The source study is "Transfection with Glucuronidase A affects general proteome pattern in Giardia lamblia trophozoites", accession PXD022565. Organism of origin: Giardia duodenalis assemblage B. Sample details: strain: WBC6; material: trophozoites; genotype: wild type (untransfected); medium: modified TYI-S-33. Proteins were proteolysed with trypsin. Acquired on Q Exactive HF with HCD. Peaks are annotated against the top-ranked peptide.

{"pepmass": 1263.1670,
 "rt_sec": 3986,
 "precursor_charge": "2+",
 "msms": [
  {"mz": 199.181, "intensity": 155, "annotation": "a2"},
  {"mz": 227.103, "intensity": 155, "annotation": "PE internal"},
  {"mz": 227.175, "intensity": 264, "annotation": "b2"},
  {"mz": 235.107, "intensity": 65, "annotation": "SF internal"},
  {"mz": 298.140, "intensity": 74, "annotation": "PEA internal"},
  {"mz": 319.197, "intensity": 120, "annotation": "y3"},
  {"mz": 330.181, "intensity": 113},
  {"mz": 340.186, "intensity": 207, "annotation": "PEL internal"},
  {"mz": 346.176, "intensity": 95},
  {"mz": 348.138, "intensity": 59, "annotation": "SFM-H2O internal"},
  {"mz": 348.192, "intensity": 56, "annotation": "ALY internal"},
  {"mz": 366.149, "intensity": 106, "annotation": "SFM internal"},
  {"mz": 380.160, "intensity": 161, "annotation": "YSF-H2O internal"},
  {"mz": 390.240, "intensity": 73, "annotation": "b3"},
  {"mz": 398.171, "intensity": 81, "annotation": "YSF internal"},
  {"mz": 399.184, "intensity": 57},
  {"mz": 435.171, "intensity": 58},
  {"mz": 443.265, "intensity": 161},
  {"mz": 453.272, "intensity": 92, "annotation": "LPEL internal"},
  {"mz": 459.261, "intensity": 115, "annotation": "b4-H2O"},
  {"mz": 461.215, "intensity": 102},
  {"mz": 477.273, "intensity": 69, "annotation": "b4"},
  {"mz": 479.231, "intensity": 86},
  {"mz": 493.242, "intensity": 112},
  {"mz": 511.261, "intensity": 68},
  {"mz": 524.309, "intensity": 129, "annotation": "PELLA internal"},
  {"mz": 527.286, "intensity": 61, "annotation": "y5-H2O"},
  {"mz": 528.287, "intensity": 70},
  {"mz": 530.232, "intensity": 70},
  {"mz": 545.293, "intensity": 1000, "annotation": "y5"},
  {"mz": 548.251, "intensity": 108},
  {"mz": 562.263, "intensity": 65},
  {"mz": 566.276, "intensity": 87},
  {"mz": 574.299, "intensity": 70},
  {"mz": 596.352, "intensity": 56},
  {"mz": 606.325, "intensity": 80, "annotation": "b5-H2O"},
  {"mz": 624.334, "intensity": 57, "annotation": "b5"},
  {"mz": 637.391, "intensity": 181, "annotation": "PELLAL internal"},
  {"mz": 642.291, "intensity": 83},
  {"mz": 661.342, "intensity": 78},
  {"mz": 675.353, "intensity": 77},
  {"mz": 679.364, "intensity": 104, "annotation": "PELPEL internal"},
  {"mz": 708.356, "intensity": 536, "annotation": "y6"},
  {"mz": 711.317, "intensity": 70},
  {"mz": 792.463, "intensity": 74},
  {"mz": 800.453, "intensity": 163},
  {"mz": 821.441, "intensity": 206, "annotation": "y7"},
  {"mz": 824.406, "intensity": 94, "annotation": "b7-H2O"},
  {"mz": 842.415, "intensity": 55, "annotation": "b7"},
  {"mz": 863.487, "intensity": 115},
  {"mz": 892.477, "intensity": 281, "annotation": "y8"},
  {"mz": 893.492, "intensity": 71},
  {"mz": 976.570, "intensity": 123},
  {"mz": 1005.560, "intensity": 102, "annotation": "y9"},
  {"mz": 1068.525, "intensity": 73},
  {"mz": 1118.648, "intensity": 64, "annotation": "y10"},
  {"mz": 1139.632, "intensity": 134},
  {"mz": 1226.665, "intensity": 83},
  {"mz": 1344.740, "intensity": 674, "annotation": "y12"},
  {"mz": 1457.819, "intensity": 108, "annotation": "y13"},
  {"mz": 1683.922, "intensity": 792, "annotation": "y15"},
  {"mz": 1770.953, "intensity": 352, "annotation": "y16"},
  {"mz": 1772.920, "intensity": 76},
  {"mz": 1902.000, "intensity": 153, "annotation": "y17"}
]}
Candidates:
1. ILYSFMSPELPELLALYPEATK | 0.99
Modifications: none | Calculated mass: 2524.3175 Da | Explained intensity: 73% | Cleavages seen: 15 of 21 | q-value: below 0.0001 | Observed mass: 2524.319 Da | Order not fixed by the main ion series: P8-E9, P11-E12, P18-E19, A20-K22